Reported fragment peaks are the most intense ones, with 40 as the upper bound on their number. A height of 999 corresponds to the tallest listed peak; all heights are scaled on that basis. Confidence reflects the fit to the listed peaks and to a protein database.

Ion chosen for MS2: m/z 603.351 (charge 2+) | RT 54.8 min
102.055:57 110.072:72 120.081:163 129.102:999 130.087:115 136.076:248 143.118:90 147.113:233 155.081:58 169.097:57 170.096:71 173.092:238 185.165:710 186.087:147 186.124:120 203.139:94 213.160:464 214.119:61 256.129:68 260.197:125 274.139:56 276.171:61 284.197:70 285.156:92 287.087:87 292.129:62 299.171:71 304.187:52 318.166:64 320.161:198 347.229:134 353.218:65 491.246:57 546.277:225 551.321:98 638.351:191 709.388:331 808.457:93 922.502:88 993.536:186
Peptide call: VLANVASGFSLK - confident, 99%
Molecular formula: C55H92N14O16
Theoretical neutral mass: 1204.6816 Da
Share of listed intensity explained: 70%
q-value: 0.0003
Neutral mass: 1204.687 Da
Order taken from the database: V1-L2, G8-F9
Peak assignments:
102.055 57 none
110.072 72 none
120.081 163 imm(F)
129.102 999 y_1-H2O
130.087 115 y_1-NH3
136.076 248 none
143.118 90 none
147.113 233 y_1
155.081 58 none
169.097 57 none
170.096 71 none
173.092 238 none
185.165 710 a_2
186.087 147 int AN
186.124 120 int NV-CO
203.139 94 none
213.160 464 b_2
214.119 61 int NV
256.129 68 none
260.197 125 y_2
274.139 56 none
276.171 61 none
284.197 70 b_3
285.156 92 int ANV
287.087 87 none
292.129 62 int SGF
299.171 71 int LAN
304.187 52 none
318.166 64 none
320.161 198 none
347.229 134 y_3
353.218 65 none
491.246 57 none
546.277 225 none
551.321 98 y_5
638.351 191 y_6
709.388 331 y_7
808.457 93 y_8
922.502 88 y_9
993.536 186 y_10

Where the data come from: The sample is from Equus caballus. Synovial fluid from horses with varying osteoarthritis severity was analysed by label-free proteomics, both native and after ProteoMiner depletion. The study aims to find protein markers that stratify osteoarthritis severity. Experimental condition: material: synovial fluid; extract: ProteoMiner depleted. Protein digestion was performed with trypsin. The instrument in this experiment was Q Exactive.